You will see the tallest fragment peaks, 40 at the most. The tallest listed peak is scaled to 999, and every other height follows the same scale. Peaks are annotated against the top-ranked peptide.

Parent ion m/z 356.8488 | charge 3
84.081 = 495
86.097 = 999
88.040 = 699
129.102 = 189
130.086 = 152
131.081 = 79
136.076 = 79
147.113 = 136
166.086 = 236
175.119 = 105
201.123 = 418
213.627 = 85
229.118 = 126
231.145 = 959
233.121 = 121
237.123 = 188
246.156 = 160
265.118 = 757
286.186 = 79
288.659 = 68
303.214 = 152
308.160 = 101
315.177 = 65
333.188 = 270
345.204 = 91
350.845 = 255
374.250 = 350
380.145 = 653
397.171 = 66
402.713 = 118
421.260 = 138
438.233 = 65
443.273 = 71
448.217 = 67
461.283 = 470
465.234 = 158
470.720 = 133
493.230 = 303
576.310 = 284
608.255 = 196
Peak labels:
84.08 → K-NH3 immonium
86.10 → L/I immonium
88.04 → D immonium
129.10 → y1-H2O
130.09 → y1-NH3
136.08 → Y immonium
147.11 → y1
201.12 → internal SL
229.12 → internal LD
231.15 → y4++
265.12 → a2
288.66 → y5++
315.18 → internal TRG
345.20 → y6++
350.85 → parent-H2O+++
380.15 → b3
443.27 → y4-H2O
461.28 → y4
465.23 → a4
493.23 → b4
576.31 → y5
608.26 → b5
Possible peptides: {"EYSLDTRGK": 0.90}
PTMs: none
Calculated mass: 1067.5247 Da
Error: -0.2 ppm
Explained intensity: 75%
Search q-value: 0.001
Precursor neutral mass: 1067.525 Da

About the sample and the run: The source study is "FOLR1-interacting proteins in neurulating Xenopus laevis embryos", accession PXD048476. The biological material was derived from Xenopus laevis. The digest was prepared with trypsin. The experiment used Q Exactive as its mass spectrometer.